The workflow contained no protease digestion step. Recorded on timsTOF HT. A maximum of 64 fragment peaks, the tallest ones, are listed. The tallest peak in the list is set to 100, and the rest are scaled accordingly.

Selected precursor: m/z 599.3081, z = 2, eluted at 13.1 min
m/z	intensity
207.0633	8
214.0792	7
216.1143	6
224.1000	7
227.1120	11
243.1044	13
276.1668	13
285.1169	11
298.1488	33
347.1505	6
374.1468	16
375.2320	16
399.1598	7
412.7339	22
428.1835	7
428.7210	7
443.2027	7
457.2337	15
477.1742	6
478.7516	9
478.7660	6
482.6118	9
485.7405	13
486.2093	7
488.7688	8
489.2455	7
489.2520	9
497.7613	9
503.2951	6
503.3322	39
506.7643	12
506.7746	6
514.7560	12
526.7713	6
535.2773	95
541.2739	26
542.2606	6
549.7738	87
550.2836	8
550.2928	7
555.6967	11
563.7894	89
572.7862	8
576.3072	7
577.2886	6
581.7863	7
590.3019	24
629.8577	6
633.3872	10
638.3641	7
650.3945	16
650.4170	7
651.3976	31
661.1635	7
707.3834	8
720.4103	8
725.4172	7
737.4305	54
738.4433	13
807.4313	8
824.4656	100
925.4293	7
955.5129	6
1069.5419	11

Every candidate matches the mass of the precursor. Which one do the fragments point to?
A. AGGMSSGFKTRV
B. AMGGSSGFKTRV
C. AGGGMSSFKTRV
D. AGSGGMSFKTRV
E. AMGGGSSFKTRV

Select C (AGGGMSSFKTRV). Ion types: b and y; matched: 7 for A, 4 for B, 13 for C, 7 for D and 8 for E.

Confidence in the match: 99%
Identified fragments:
243.1044  b4
374.1468  b5
375.2320  y3
412.7339  y7 2+
497.7613  y9-H2O 2+
503.3322  y4
506.7643  y9 2+
526.7713  y10-NH3 2+
535.2773  y10 2+
563.7894  y11 2+
590.3019  precursor-H2O 2+
650.3945  y5
720.4103  y6-NH3
737.4305  y6
807.4313  y7-NH3
824.4656  y7
955.5129  y8
1069.5419  y10